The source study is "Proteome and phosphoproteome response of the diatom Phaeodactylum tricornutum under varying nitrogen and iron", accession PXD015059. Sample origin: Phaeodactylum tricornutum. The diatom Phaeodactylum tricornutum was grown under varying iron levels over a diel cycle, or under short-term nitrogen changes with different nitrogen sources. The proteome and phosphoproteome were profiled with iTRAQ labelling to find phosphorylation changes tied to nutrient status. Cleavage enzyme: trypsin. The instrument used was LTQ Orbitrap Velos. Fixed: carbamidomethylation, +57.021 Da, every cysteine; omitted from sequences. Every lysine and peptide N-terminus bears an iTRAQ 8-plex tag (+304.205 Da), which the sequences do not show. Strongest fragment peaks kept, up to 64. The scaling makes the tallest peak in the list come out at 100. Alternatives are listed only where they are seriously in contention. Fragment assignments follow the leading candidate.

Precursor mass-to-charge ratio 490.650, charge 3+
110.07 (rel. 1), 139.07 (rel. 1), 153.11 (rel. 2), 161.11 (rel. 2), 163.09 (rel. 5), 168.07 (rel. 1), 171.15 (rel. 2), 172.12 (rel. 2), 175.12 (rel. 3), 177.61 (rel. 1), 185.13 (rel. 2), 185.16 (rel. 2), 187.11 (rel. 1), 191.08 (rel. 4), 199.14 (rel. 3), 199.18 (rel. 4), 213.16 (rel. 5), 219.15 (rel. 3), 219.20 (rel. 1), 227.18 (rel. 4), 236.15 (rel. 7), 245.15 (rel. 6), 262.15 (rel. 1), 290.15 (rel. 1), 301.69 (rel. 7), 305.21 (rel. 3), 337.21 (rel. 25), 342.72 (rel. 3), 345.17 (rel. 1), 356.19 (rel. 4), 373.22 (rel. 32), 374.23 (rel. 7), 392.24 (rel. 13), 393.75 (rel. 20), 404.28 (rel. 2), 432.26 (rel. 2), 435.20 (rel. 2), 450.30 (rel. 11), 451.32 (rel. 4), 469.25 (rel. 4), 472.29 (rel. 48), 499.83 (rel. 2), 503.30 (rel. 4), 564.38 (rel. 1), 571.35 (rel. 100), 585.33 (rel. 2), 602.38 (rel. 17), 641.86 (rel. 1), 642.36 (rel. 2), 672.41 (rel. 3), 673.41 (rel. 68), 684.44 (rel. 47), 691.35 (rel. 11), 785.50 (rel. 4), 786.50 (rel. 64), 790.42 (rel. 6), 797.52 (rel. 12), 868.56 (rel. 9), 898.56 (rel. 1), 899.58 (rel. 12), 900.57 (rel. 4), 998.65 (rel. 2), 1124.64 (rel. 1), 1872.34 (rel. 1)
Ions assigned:
  175.12 y1+
  373.22 y3+
  187.11 y3++
  472.29 y4+
  571.35 y5+
  684.44 y6+
  342.72 y6++
  797.52 y7+
  868.56 y8+
  392.24 b1+
  602.38 b3+
  673.41 b4+
  786.50 b5+
  899.58 b6+
  998.65 b7+
  356.19 y3-NH3+
  171.15 internal VV-CO
  185.13 internal LA
  185.16 internal IV-CO
  199.14 internal VV
  199.18 internal LI-CO
  213.16 internal IV
  227.18 internal LI
Hits:
1) SPLALIVVPTR (prob. 0.99)
Chemical formula: C61[13C]7H120N17[15N]O17 | Bonds covered: 8 of 10 | Source protein: ATP-dependent RNA helicase (PHATRDRAFT_43245, B7FR43) | Organism: Phaeodactylum tricornutum | Neutral mass: 1468.928 Da